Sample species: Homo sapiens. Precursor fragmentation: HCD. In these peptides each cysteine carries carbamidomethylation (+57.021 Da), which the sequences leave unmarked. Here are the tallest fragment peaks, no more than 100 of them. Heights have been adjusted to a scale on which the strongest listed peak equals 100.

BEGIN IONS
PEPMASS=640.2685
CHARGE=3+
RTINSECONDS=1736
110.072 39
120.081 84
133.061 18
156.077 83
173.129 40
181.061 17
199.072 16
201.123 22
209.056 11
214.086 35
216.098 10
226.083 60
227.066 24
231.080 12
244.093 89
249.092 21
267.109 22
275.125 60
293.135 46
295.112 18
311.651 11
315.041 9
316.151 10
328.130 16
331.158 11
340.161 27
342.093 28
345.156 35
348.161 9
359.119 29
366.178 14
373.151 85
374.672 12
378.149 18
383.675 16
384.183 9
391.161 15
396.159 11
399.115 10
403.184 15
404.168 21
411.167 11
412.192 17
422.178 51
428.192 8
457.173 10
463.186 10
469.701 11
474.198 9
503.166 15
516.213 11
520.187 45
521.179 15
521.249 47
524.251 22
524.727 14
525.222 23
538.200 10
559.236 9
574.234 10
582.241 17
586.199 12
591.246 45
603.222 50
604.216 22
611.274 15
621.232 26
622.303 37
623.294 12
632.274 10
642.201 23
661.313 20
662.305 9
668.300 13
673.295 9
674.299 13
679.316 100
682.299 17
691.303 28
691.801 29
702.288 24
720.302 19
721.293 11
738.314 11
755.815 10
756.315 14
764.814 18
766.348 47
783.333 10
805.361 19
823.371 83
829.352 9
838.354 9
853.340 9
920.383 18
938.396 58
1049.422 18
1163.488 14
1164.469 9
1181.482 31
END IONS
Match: ENFM[+15.9949]TVDQDGSGTVEHH
Reliability: 99%
Precursor error: +2.0 ppm
Cleavages seen: 14 of 16
Protein match: Grancalcin (GCA, P28676)
Order not shown by the fragments: E1-N2, T5-V6
Annotated peaks: 156.077 -> y(1); 293.135 -> y(2); 422.178 -> y(3); 521.249 -> y(4); 311.651 -> y(5) 2+; 679.316 -> y(6); 340.161 -> y(6) 2+; 766.348 -> y(7); 383.675 -> y(7) 2+; 823.371 -> y(8); 412.192 -> y(8) 2+; 938.396 -> y(9); 469.701 -> y(9) 2+; 1181.482 -> y(11); 591.246 -> y(11) 2+; 691.303 -> y(13) 2+; 764.814 -> y(14) 2+; 838.354 -> y(15) 2+; 559.236 -> y(15) 3+; 244.093 -> b(2); 391.161 -> b(3); 538.200 -> b(4); 738.314 -> b(6); 853.340 -> b(7); 275.125 -> y(2)-H2O; 404.168 -> y(3)-H2O; 331.158 -> y(6)-H2O 2+; 374.672 -> y(7)-H2O 2+; 805.361 -> y(8)-H2O; 403.184 -> y(8)-H2O 2+; 920.383 -> y(9)-H2O; 1049.422 -> y(10)-NH3; 524.727 -> y(10)-H2O 2+; 525.222 -> y(10)-NH3 2+; 582.241 -> y(11)-H2O 2+; 682.299 -> y(13)-H2O 2+; 755.815 -> y(14)-H2O 2+; 756.315 -> y(14)-NH3 2+; 829.352 -> y(15)-H2O 2+; 226.083 -> b(2)-H2O; 227.066 -> b(2)-NH3; 373.151 -> b(3)-H2O; 474.198 -> b(4)-CH4SO; 520.187 -> b(4)-H2O; 621.232 -> b(5)-H2O; 720.302 -> b(6)-H2O; 721.293 -> b(6)-NH3; 216.098 -> a(2); 173.129 -> int(TV-CO); 201.123 -> int(TV); 231.080 -> int(M[+15.9949]T-H2O); 249.092 -> int(M[+15.9949]T); 267.109 -> int(EH); 295.112 -> int(FM[+15.9949]); 316.151 -> int(TVD); 348.161 -> int(M[+15.9949]TV); 359.119 -> int(DQD); 366.178 -> int(VEH); 378.149 -> int(FM[+15.9949]T-H2O); 396.159 -> int(FM[+15.9949]T); 463.186 -> int(M[+15.9949]TVD); 110.072 -> H immonium; 120.081 -> F immonium; 691.801 -> y(13) 2+ 13C